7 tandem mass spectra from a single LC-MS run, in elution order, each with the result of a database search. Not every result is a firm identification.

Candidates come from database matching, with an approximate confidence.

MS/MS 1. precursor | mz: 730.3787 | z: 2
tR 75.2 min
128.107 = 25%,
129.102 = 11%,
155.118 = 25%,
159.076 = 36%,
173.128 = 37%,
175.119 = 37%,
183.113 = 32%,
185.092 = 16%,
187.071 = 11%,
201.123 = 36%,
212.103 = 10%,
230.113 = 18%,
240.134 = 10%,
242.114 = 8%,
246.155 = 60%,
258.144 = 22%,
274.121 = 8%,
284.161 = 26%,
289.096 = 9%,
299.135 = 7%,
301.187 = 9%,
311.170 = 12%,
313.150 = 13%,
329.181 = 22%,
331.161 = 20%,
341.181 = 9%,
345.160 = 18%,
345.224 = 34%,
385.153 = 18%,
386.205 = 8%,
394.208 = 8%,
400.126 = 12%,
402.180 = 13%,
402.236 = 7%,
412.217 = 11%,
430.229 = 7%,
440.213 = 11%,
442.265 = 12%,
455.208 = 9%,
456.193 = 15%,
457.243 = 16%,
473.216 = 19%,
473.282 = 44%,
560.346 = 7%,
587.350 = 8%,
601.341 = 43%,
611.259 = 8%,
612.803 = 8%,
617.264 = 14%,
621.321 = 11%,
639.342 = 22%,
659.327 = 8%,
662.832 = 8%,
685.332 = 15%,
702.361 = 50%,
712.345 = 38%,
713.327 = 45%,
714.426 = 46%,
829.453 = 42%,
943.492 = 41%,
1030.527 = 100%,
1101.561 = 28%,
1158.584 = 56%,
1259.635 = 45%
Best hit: VTTGASNDLQQVAR
How sure: high, 99%
PTMs: none; Cleavages seen: 12 of 13
Fragment matches:
128.107 = 25% = ?,
129.102 = 11% = ?,
155.118 = 25% = ?,
159.076 = 36% = TG internal,
173.128 = 37% = a2,
175.119 = 37% = y1,
183.113 = 32% = b2-18,
185.092 = 16% = ?,
187.071 = 11% = ?,
201.123 = 36% = b2,
212.103 = 10% = TGA-18 internal,
230.113 = 18% = TGA internal,
240.134 = 10% = ?,
242.114 = 8% = ?,
246.155 = 60% = y2,
258.144 = 22% = ?,
274.121 = 8% = ?,
284.161 = 26% = b3-18,
289.096 = 9% = ?,
299.135 = 7% = ?,
301.187 = 9% = ?,
311.170 = 12% = ?,
313.150 = 13% = ?,
329.181 = 22% = ?,
331.161 = 20% = TTGA internal,
341.181 = 9% = b4-18,
345.160 = 18% = ?,
345.224 = 34% = y3,
385.153 = 18% = ?,
386.205 = 8% = ?,
394.208 = 8% = ?,
400.126 = 12% = ?,
402.180 = 13% = ?,
402.236 = 7% = a5,
412.217 = 11% = b5-18,
430.229 = 7% = b5,
440.213 = 11% = ?,
442.265 = 12% = ?,
455.208 = 9% = ?,
456.193 = 15% = ?,
457.243 = 16% = ?,
473.216 = 19% = ?,
473.282 = 44% = y4,
560.346 = 7% = ?,
587.350 = 8% = ?,
601.341 = 43% = y5,
611.259 = 8% = ?,
612.803 = 8% = ?,
617.264 = 14% = ?,
621.321 = 11% = ?,
639.342 = 22% = ?,
659.327 = 8% = ?,
662.832 = 8% = ?,
685.332 = 15% = ?,
702.361 = 50% = ?,
712.345 = 38% = ?,
713.327 = 45% = ?,
714.426 = 46% = y6,
829.453 = 42% = y7,
943.492 = 41% = y8,
1030.527 = 100% = y9,
1101.561 = 28% = y10,
1158.584 = 56% = y11,
1259.635 = 45% = y12

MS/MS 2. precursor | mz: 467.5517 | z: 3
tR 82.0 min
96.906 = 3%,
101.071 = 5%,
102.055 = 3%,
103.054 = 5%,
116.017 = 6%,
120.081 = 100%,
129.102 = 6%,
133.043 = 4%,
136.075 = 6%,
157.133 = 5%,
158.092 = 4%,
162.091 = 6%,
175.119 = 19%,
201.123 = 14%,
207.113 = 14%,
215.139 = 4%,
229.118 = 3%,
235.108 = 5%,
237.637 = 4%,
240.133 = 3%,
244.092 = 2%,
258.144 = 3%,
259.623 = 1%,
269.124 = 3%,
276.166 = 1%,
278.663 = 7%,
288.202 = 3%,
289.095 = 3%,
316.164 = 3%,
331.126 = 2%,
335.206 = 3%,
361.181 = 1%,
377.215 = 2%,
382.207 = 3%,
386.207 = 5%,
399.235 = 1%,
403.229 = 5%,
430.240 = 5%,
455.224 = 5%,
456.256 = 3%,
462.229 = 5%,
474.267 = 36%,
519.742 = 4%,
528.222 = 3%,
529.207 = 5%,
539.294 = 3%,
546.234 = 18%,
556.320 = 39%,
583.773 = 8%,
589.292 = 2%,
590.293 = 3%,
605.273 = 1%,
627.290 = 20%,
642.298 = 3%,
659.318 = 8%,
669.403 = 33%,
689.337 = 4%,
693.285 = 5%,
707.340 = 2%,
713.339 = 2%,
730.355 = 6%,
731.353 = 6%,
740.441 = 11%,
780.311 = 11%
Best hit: FSQDLAQDPTTR plus a sodium ion in place of a proton (+21.982 Da), site not determined
How sure: fairly high, 90%
Fragment matches:
96.906 = 3% = ?,
101.071 = 5% = imm Q,
102.055 = 3% = ?,
103.054 = 5% = ?,
116.017 = 6% = ?,
120.081 = 100% = imm F,
129.102 = 6% = ?,
133.043 = 4% = ?,
136.075 = 6% = ?,
157.133 = 5% = ?,
158.092 = 4% = y1-17,
162.091 = 6% = ?,
175.119 = 19% = y1,
201.123 = 14% = ?,
207.113 = 14% = a2,
215.139 = 4% = ?,
229.118 = 3% = ?,
235.108 = 5% = b2,
237.637 = 4% = y4^2,
240.133 = 3% = ?,
244.092 = 2% = QD internal,
258.144 = 3% = ?,
259.623 = 1% = ?,
269.124 = 3% = ?,
276.166 = 1% = y2,
278.663 = 7% = ?,
288.202 = 3% = ?,
289.095 = 3% = ?,
316.164 = 3% = ?,
331.126 = 2% = ?,
335.206 = 3% = ?,
361.181 = 1% = ?,
377.215 = 2% = y3,
382.207 = 3% = ?,
386.207 = 5% = ?,
399.235 = 1% = ?,
403.229 = 5% = ?,
430.240 = 5% = ?,
455.224 = 5% = ?,
456.256 = 3% = y4-18,
462.229 = 5% = ?,
474.267 = 36% = y4,
519.742 = 4% = y9^2,
528.222 = 3% = ?,
529.207 = 5% = ?,
539.294 = 3% = ?,
546.234 = 18% = ?,
556.320 = 39% = ?,
583.773 = 8% = y10^2,
589.292 = 2% = y5,
590.293 = 3% = ?,
605.273 = 1% = ?,
627.290 = 20% = y11^2,
642.298 = 3% = ?,
659.318 = 8% = ?,
669.403 = 33% = ?,
689.337 = 4% = ?,
693.285 = 5% = ?,
707.340 = 2% = ?,
713.339 = 2% = ?,
730.355 = 6% = ?,
731.353 = 6% = ?,
740.441 = 11% = ?,
780.311 = 11% = ?

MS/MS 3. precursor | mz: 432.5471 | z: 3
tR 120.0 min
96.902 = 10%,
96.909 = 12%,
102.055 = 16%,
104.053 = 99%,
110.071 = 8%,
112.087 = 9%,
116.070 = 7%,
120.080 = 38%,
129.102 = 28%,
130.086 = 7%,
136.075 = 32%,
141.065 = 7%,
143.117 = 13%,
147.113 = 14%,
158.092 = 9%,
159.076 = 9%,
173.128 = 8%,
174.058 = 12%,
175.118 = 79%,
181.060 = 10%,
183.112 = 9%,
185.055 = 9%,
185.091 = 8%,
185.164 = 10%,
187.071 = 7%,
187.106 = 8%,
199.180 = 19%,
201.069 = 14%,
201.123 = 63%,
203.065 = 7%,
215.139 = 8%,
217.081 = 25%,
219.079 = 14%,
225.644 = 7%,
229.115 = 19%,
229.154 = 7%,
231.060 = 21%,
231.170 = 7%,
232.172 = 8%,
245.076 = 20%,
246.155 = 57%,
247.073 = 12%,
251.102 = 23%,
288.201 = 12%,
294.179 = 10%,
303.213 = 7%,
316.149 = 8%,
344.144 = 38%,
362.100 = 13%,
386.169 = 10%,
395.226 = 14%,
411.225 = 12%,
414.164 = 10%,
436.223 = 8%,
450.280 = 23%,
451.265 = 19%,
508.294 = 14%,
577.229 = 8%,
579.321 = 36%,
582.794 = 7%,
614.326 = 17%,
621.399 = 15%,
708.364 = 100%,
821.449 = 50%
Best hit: MDDLIEEFKR
How sure: high, 99%
PTMs: none; Cleavages seen: 9 of 9
Fragment matches:
96.902 = 10% = ?,
96.909 = 12% = ?,
102.055 = 16% = imm E,
104.053 = 99% = imm M,
110.071 = 8% = ?,
112.087 = 9% = imm R-17,
116.070 = 7% = ?,
120.080 = 38% = imm F,
129.102 = 28% = ?,
130.086 = 7% = ?,
136.075 = 32% = ?,
141.065 = 7% = ?,
143.117 = 13% = ?,
147.113 = 14% = ?,
158.092 = 9% = y1-17,
159.076 = 9% = ?,
173.128 = 8% = ?,
174.058 = 12% = ?,
175.118 = 79% = y1,
181.060 = 10% = ?,
183.112 = 9% = ?,
185.055 = 9% = ?,
185.091 = 8% = ?,
185.164 = 10% = ?,
187.071 = 7% = ?,
187.106 = 8% = ?,
199.180 = 19% = ?,
201.069 = 14% = ?,
201.123 = 63% = DL-28 internal,
203.065 = 7% = DD-28 internal,
215.139 = 8% = ?,
217.081 = 25% = ?,
219.079 = 14% = a2,
225.644 = 7% = y3^2,
229.115 = 19% = DL internal,
229.154 = 7% = ?,
231.060 = 21% = DD internal,
231.170 = 7% = ?,
232.172 = 8% = ?,
245.076 = 20% = ?,
246.155 = 57% = ?,
247.073 = 12% = b2,
251.102 = 23% = ?,
288.201 = 12% = ?,
294.179 = 10% = ?,
303.213 = 7% = y2,
316.149 = 8% = ?,
344.144 = 38% = DDL internal,
362.100 = 13% = b3,
386.169 = 10% = ?,
395.226 = 14% = ?,
411.225 = 12% = y6^2,
414.164 = 10% = ?,
436.223 = 8% = ?,
450.280 = 23% = y3,
451.265 = 19% = ?,
508.294 = 14% = ?,
577.229 = 8% = ?,
579.321 = 36% = y4,
582.794 = 7% = y9^2,
614.326 = 17% = ?,
621.399 = 15% = ?,
708.364 = 100% = y5,
821.449 = 50% = y6

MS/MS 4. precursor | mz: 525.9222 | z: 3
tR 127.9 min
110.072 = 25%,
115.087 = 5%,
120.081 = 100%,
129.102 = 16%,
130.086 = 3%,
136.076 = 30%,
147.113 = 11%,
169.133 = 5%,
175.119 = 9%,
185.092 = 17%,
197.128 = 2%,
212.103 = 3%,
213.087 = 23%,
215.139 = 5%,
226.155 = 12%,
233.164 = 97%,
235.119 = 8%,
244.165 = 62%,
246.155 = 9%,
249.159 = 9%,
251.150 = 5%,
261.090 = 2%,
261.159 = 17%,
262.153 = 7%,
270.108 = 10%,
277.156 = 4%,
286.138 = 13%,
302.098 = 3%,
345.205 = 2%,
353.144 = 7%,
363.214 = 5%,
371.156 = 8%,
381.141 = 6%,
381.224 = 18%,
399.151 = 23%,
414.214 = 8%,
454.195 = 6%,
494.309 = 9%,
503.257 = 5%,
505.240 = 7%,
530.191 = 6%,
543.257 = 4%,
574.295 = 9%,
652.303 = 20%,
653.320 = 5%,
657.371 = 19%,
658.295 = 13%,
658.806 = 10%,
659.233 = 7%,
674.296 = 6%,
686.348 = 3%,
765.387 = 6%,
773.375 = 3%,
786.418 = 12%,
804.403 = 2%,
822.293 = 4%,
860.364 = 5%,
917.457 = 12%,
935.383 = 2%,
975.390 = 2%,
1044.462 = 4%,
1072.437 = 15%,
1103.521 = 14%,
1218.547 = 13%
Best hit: IFPN(+0.98)GEMEYLHPK
How sure: high, 99%
PTMs: deamidation on N4; Cleavages seen: 10 of 12
Fragment matches:
110.072 = 25% = imm H,
115.087 = 5% = ?,
120.081 = 100% = imm F,
129.102 = 16% = y1-18,
130.086 = 3% = y1-17,
136.076 = 30% = imm Y,
147.113 = 11% = y1,
169.133 = 5% = ?,
175.119 = 9% = ?,
185.092 = 17% = PN(+0.98)-28 internal,
197.128 = 2% = ?,
212.103 = 3% = ?,
213.087 = 23% = PN(+0.98) internal,
215.139 = 5% = ?,
226.155 = 12% = y2-18,
233.164 = 97% = a2,
235.119 = 8% = HP internal,
244.165 = 62% = y2,
246.155 = 9% = ?,
249.159 = 9% = YL-28 internal,
251.150 = 5% = LH internal,
261.090 = 2% = EM internal,
261.159 = 17% = b2,
262.153 = 7% = ?,
270.108 = 10% = PN(+0.98)G internal,
277.156 = 4% = YL internal,
286.138 = 13% = ?,
302.098 = 3% = N(+0.98)GE internal,
345.205 = 2% = ?,
353.144 = 7% = ?,
363.214 = 5% = y3-18,
371.156 = 8% = ?,
381.141 = 6% = ?,
381.224 = 18% = y3,
399.151 = 23% = PN(+0.98)GE internal,
414.214 = 8% = YLH internal,
454.195 = 6% = ?,
494.309 = 9% = y4,
503.257 = 5% = ?,
505.240 = 7% = ?,
530.191 = 6% = PN(+0.98)GEM internal,
543.257 = 4% = y9-18^2,
574.295 = 9% = ?,
652.303 = 20% = ?,
653.320 = 5% = ?,
657.371 = 19% = y5,
658.295 = 13% = ?,
658.806 = 10% = ?,
659.233 = 7% = PN(+0.98)GEME internal,
674.296 = 6% = ?,
686.348 = 3% = ?,
765.387 = 6% = ?,
773.375 = 3% = ?,
786.418 = 12% = y6,
804.403 = 2% = ?,
822.293 = 4% = ?,
860.364 = 5% = ?,
917.457 = 12% = y7,
935.383 = 2% = ?,
975.390 = 2% = ?,
1044.462 = 4% = ?,
1072.437 = 15% = ?,
1103.521 = 14% = y9,
1218.547 = 13% = y10

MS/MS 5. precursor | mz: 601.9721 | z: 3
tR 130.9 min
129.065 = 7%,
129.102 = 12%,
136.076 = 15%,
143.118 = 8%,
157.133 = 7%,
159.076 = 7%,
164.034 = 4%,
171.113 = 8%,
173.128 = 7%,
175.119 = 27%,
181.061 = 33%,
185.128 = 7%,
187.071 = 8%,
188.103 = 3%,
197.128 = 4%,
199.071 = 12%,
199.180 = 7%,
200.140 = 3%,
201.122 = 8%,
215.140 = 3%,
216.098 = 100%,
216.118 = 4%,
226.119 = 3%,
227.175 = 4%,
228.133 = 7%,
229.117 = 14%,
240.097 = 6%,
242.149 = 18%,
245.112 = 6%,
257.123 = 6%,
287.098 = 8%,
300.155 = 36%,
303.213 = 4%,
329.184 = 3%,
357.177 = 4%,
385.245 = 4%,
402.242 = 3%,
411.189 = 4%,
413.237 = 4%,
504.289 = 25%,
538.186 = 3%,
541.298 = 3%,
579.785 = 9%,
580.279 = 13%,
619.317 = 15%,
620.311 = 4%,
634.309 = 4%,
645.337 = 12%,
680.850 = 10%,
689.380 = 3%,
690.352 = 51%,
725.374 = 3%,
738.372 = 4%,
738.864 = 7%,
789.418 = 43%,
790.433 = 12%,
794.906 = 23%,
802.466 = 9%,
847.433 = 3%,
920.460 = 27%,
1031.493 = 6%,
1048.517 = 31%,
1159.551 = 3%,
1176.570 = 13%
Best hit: SQLDALQQMVADSNKR
How sure: high, 99%
PTMs: none; Cleavages seen: 13 of 15
Fragment matches:
129.065 = 7% = ?,
129.102 = 12% = ?,
136.076 = 15% = ?,
143.118 = 8% = VA-28 internal,
157.133 = 7% = AL-28 internal,
159.076 = 7% = DA-28 internal,
164.034 = 4% = ?,
171.113 = 8% = VA internal,
173.128 = 7% = ?,
175.119 = 27% = y1,
181.061 = 33% = ?,
185.128 = 7% = AL internal,
187.071 = 8% = DA internal,
188.103 = 3% = a2,
197.128 = 4% = ?,
199.071 = 12% = b2-17,
199.180 = 7% = ?,
200.140 = 3% = ?,
201.122 = 8% = LD-28 internal,
215.140 = 3% = ?,
216.098 = 100% = b2,
216.118 = 4% = ?,
226.119 = 3% = ?,
227.175 = 4% = ?,
228.133 = 7% = ?,
229.117 = 14% = LD internal,
240.097 = 6% = ?,
242.149 = 18% = QL internal,
245.112 = 6% = ?,
257.123 = 6% = QQ internal,
287.098 = 8% = ?,
300.155 = 36% = LDA internal,
303.213 = 4% = y2,
329.184 = 3% = b3,
357.177 = 4% = QLD internal,
385.245 = 4% = ?,
402.242 = 3% = ?,
411.189 = 4% = ?,
413.237 = 4% = LDAL internal,
504.289 = 25% = y4,
538.186 = 3% = ?,
541.298 = 3% = ?,
579.785 = 9% = y10-18^2,
580.279 = 13% = y10-17^2,
619.317 = 15% = y5,
620.311 = 4% = ?,
634.309 = 4% = ?,
645.337 = 12% = y11^2,
680.850 = 10% = y12^2,
689.380 = 3% = ?,
690.352 = 51% = y6,
725.374 = 3% = ?,
738.372 = 4% = y13^2,
738.864 = 7% = ?,
789.418 = 43% = y7,
790.433 = 12% = ?,
794.906 = 23% = y14^2,
802.466 = 9% = ?,
847.433 = 3% = ?,
920.460 = 27% = y8,
1031.493 = 6% = y9-17,
1048.517 = 31% = y9,
1159.551 = 3% = y10-17,
1176.570 = 13% = y10

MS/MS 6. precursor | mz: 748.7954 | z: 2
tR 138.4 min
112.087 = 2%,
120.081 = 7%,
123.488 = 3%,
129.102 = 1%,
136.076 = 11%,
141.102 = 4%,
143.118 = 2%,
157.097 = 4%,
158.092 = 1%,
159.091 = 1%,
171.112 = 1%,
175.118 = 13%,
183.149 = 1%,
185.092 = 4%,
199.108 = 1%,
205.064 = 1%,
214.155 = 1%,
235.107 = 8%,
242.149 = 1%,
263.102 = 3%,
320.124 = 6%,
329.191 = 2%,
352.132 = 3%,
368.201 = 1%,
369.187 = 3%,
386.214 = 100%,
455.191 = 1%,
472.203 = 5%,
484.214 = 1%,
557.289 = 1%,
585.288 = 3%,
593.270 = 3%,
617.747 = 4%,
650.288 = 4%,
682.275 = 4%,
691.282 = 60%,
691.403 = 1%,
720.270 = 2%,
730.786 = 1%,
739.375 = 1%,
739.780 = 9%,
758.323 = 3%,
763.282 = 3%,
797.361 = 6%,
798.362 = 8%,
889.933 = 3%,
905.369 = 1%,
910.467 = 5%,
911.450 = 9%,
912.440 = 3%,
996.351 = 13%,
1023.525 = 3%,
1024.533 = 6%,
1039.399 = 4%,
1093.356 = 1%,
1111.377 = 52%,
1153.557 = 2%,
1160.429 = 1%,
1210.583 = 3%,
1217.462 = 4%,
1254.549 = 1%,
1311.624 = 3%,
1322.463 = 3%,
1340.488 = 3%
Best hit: no peptide assigned

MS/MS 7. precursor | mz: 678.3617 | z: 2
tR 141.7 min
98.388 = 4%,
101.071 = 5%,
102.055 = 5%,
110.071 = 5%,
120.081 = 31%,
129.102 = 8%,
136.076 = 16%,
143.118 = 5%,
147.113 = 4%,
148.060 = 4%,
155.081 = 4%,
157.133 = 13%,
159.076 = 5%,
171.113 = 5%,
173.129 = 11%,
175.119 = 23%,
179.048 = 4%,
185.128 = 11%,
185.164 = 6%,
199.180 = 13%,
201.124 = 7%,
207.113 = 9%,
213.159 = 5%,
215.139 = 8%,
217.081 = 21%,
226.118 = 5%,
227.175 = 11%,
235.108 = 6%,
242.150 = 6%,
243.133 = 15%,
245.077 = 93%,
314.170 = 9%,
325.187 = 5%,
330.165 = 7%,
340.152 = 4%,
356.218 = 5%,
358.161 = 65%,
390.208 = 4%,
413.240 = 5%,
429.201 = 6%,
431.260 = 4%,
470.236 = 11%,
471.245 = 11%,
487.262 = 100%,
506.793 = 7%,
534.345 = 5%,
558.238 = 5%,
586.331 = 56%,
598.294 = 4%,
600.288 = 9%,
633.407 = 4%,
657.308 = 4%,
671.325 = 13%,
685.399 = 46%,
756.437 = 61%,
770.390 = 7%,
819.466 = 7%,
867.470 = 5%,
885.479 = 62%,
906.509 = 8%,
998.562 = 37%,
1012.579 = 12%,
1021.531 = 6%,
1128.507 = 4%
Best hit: not identified

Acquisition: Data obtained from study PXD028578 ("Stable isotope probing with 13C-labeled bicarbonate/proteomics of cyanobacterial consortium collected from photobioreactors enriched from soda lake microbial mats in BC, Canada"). Sample origin: Phormidium sp. OSCR. Stable isotope probing with 13C-bicarbonate combined with metaproteomics was used to follow carbon transfer from the cyanobacterium Candidatus Phormidium alkaliphilum to heterotrophic members of an alkaliphilic soda-lake consortium. Cultures from a stirred photobioreactor received 2% 13C bicarbonate under a 16:8 h light:dark cycle. Samples were taken initially and at the end of each day and night over two days. Sample conditions: material: cell pellet; treatment: 13C-bicarbonate (2% 13C); setting: stirred photobioreactor, 16:8 h light:dark. The protease here was trypsin. Fragmentation: HCD; instrument: Q Exactive.